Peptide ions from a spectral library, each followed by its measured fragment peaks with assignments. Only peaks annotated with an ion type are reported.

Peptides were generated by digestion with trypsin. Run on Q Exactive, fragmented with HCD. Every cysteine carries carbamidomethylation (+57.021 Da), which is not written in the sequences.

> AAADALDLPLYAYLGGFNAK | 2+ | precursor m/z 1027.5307
1313.680 [78](y12)  1103.536 [16](y10)  940.488 [24](y9)  869.448 [28](y8)  741.368 [10](b8)  721.385 [10](PLYAYL internal)  706.385 [33](y7)  628.289 [45](b7)  610.278 [13](b7-H2O)  600.297 [7](a7)
593.303 [60](y6)  576.278 [7](y6-NH3)  536.280 [26](y5)  513.264 [20](b6)  485.270 [18](a6)  479.257 [15](y4)  445.243 [18](PLYA internal)  439.253 [9](LDLP internal)  415.182 [28](DALD internal)  413.236 [8](ALDL internal)
400.181 [48](b5)  398.168 [8](YAY internal)  382.171 [11](b5-H2O)  374.207 [17](PLY internal)  372.187 [19](a5)  371.191 [43](ADAL internal)  342.200 [7](LDL internal)  332.192 [23](y3)  329.144 [100](b4)  326.170 [17](DLP internal)
311.134 [17](b4-H2O)  301.151 [13](a4)  300.155 [57](DAL internal)  262.119 [7](GGF internal)  258.108 [89](AAD internal)  218.149 [11](y2)  214.117 [24](b3)  201.122 [7](y2-NH3)  147.112 [13](y1)  143.081 [68](b2)
136.075 [13](imm. Y)  129.102 [8](y1-H2O)  120.081 [15](imm. F)  115.086 [23](a2)
Assignment confidence: 0.99